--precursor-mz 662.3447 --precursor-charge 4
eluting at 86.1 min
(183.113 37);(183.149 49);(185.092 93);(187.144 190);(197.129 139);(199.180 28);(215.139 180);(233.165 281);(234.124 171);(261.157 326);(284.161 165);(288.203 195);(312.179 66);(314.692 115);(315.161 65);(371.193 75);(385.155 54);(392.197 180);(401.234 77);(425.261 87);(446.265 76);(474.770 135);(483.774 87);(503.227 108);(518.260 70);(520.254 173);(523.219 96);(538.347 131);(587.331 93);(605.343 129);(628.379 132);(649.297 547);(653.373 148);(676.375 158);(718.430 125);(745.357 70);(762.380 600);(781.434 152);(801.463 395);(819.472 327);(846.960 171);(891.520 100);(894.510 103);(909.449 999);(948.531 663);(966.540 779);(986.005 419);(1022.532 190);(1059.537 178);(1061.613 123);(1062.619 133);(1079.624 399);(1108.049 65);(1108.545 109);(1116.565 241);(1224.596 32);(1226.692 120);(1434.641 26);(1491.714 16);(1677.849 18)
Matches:
1) LTSINFYDNNISRDVLQDLLHR (confidence 99%)
Precursor error: -2.4 ppm
Intensity explained: 24%
Stretches of unproven order: L1-T2, S3-I4, Y7-D8, N9-V15, H21-R22
Assigned peaks:
986.01  y16++
1116.57  y18++
187.14  a2+
215.14  b2+
1059.54  y17++
846.96  y14++
284.16  b3-H2O+
676.38  b6+
781.43  y6+
653.37  y5+
197.13  b2-H2O+
538.35  y4+
1108.55  y18-NH3++ isotope
894.51  y7+
425.26  y3+
312.18  y2+
1108.05  y18-NH3++

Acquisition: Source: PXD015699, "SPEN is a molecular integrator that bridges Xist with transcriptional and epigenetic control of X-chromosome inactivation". Sample organism: Mus musculus. Conditions of this sample: material: nuclear extract; extract: GFP-trap immunoprecipitate. Digest: trypsin. Setup: Q Exactive HF-X, HCD.